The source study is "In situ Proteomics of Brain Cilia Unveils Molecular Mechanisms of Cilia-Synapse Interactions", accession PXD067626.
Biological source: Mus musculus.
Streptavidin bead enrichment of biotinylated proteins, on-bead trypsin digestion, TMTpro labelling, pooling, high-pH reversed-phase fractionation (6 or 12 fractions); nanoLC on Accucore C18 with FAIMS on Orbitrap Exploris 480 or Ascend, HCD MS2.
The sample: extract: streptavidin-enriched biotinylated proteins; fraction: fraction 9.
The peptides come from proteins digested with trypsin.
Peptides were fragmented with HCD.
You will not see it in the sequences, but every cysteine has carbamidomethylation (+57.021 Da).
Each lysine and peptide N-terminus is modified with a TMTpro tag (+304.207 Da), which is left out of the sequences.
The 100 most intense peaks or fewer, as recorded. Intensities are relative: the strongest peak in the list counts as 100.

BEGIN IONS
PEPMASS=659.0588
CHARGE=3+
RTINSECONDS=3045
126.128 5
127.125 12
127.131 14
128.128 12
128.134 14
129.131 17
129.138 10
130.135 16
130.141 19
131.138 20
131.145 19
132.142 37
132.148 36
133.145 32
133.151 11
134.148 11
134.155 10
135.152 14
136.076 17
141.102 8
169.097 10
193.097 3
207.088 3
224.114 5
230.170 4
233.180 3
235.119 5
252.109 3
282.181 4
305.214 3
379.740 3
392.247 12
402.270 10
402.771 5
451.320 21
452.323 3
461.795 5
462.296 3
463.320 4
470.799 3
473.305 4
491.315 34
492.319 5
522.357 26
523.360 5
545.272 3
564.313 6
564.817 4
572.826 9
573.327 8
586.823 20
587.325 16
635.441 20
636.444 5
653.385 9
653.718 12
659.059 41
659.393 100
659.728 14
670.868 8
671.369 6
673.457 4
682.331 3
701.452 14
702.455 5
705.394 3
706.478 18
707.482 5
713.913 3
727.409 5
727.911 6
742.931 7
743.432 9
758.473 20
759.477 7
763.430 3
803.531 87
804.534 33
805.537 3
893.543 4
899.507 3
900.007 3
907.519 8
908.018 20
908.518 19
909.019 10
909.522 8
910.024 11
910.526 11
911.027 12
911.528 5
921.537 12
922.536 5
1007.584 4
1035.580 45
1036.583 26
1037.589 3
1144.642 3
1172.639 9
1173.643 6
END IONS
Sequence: SVPIGYNHPALAK, probability 99%
PTMs: only the fixed ones
Precursor mass error: -0.1 ppm
Matched intensity: 78%
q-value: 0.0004
Protein match: 4-aminobutyrate aminotransferase, mitochondrial (Abat, P61922)
Location: 102-114
Neutral mass: 1974.155 Da
Termini: one end was not made by the enzyme
Order not fixed by the main ion series: P3-I4
Fragment assignments: y1 +K = 451.320, y2 +A = 522.357, y3 +L = 635.441, y4 +A = 706.478, y5 +P = 803.531, y5²⁺ = 402.270, y6²⁺ +H = 470.799, y11²⁺ = 742.931, b1 +S = 392.247, b2 +V = 491.315, b4 +PI = 701.452, b5 +G = 758.473, b6 +Y = 921.537, b7 +N = 1035.580, b8 +H = 1172.639, b8²⁺ = 586.823, b10²⁺ +PA = 670.868, b11²⁺ +L = 727.409, b2-H2O = 473.305, a2 = 463.320, a4 = 673.457, a6 = 893.543, a7 = 1007.584, a8 = 1144.642, precursor-NH3³⁺ = 653.385, precursor³⁺ = 659.059, internal PA-CO = 141.102, internal PA = 169.097, internal NH-CO = 224.114, internal HP = 235.119, internal NH = 252.109, internal PAL = 282.181, internal PIGYN = 545.272, internal PIGYNH = 682.331, imm(Y) = 136.076, intact tag = 305.214, tag reporter = 126.128, tag reporter = 127.125, tag reporter = 127.131, tag reporter = 128.128, tag reporter = 128.134, tag reporter = 129.131, tag reporter = 129.138, tag reporter = 130.135, tag reporter = 130.141, tag reporter = 131.138, tag reporter = 131.145, tag reporter = 132.142, tag reporter = 132.148, tag reporter = 133.145, tag reporter = 133.151, tag reporter = 134.148, tag reporter = 134.155, tag reporter = 135.152, y5²⁺ iso1 = 402.771, y1 iso1 = 452.323, b2 iso1 = 492.319, y2 iso1 = 523.360, b8²⁺ iso1 = 587.325, y3 iso1 = 636.444, precursor-NH3³⁺ iso1 = 653.718, b10²⁺ iso1 = 671.369, b4 iso1 = 702.455, y4 iso1 = 707.482, b11²⁺ iso1 = 727.911, y11²⁺ iso1 = 743.432, b5 iso1 = 759.477, y5 iso1 = 804.534, y5 iso2 = 805.537, b6 iso1 = 922.536, b7 iso1 = 1036.583, b7 iso2 = 1037.589, b8 iso1 = 1173.643